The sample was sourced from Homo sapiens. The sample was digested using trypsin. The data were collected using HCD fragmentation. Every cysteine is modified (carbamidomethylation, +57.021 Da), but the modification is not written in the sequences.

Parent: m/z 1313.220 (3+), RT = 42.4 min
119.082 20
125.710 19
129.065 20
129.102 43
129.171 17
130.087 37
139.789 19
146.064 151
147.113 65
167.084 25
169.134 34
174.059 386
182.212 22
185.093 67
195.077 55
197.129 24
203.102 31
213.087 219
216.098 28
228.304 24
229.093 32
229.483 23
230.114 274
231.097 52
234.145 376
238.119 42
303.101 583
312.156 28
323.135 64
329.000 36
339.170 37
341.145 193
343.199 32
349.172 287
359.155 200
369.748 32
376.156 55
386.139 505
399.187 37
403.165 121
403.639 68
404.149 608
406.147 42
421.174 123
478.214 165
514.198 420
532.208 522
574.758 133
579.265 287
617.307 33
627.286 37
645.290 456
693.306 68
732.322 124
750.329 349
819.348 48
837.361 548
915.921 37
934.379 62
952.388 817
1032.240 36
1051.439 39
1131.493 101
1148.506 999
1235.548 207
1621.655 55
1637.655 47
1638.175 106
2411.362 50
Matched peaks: {"y1": 147.113, "y2": 234.145, "y3": 349.172, "y4": 478.214, "y5": 579.265, "y6": 693.306, "y7": 750.329, "y8": 837.361, "y9": 952.388, "y11": 1148.506, "y11²⁺": 574.758, "y12": 1235.548, "y1-H2O": 129.102, "y1-NH3": 130.087, "y4-NH3²⁺": 231.097, "y7-H2O": 732.322, "y8-H2O": 819.348, "y9-H2O": 934.379, "y11-NH3": 1131.493, "PV-CO internal": 169.134, "SP internal": 185.093, "PV internal": 197.129, "TT internal": 203.102, "NT internal": 216.098, "NN internal": 229.093, "TQ internal": 230.114, "PVD internal": 312.156, "TQL internal": 343.199, "VDSG internal": 359.155, "SPVD internal": 399.187}
Candidates, best first:
#1 [+42.0106]-ETQLSNGPTCNNTANGPTTINNNCSSPVDSGNTEDSK - 90%
Calculated mass: 3936.6610 Da | Intensity explained: 51% | Species: Homo sapiens | Order taken from the database: E1-S25, P27-V28